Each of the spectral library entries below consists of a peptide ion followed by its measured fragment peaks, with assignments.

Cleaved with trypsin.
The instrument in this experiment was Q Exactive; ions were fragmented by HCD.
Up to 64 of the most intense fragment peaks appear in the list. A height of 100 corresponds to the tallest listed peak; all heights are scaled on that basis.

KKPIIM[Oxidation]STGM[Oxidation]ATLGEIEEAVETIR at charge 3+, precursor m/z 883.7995
183.149	17	int(PI-CO)
185.165	7	?
187.071	5	int(GE)
187.144	8	int(TL-CO)
197.128	5	int(TL-H2O)
211.144	15	int(PI)
213.159	6	?
215.139	13	int(TL)
243.134	8	int(EI)
257.197	15	b2
268.165	5	?
288.202	5	y2
300.155	11	int(LGE)
324.228	8	int(PII)
343.209	8	?
370.280	5	?
389.250	17	y3
428.287	5	?
457.252	5	?
467.334	8	b4
471.263	7	int(PIIM[Oxidation])
518.293	23	y4
560.300	7	b10++
580.418	11	b5
595.816	8	b11++
605.336	10	?
614.342	7	?
617.361	24	y5
637.335	17	b12-H2O++
646.341	17	b12++
661.880	5	?
670.884	5	?
671.383	14	?
688.398	44	y6
693.878	6	b13-H2O++
699.395	6	?
702.882	7	b13++
703.384	7	b13++ iso1
727.455	5	b6
731.394	9	b14++
742.419	15	?
763.914	10	?
795.915	15	b15++
796.416	16	b15++ iso1
799.430	5	y7-H2O
813.457	21	?
817.441	48	y7
852.958	7	?
926.541	28	?
928.473	8	y8-H2O
946.483	94	y8
1039.627	18	?
1059.567	53	y9
1110.663	10	?
1188.610	21	y10
1224.709	14	?
1227.615	8	y11-H2O
1245.631	100	y11
1292.678	5	?
1353.749	10	?
1358.716	28	y12
1424.792	6	?
1459.765	10	y13
1511.818	5	?
Match confidence: very strong, 99%

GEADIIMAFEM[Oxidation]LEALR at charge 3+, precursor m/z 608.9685
136.076	6	?
141.066	36	?
149.045	5	?
157.133	5	?
159.076	48	a2
167.055	17	?
169.133	9	?
175.090	13	int(MA-CO)
175.119	33	y1
187.071	100	b2
187.079	5	?
191.118	14	?
195.077	6	?
199.181	13	int(II-CO)
201.123	22	int(DI-CO)
203.085	8	int(MA)
215.139	6	?
217.137	20	int(IM-CO)
221.085	6	?
225.043	33	?
227.040	7	?
227.175	8	int(II)
229.118	13	int(DI)
239.095	45	?
240.095	8	b3-H2O
241.092	15	?
245.132	19	int(IM)
249.124	6	?
258.109	22	b3
277.085	6	int(EM[Oxidation])
288.203	15	y2
298.103	5	?
299.062	16	?
300.155	19	int(ADI)
301.059	5	?
331.197	6	?
342.202	6	int(DII)
355.070	6	?
359.239	44	y3
373.134	29	b4
393.298	7	?
413.240	5	int(ADII)
424.154	15	int(FEM[Oxidation])
441.197	6	?
458.224	14	a5
486.220	18	b5
488.283	65	y4
495.250	5	?
512.760	13	y8++
601.366	65	y5
684.404	32	y6-CH4SO
748.405	25	y6
795.443	12	?
813.446	26	y7-CH4SO
877.444	26	y7
886.845	6	?
960.519	27	y8-CH4SO
1024.509	24	y8
1031.552	33	y9-CH4SO
1095.548	18	y9
1162.592	16	y10-CH4SO
1226.592	17	y10
1276.833	5	?
1848.016	5	?
Match confidence: very strong, 99%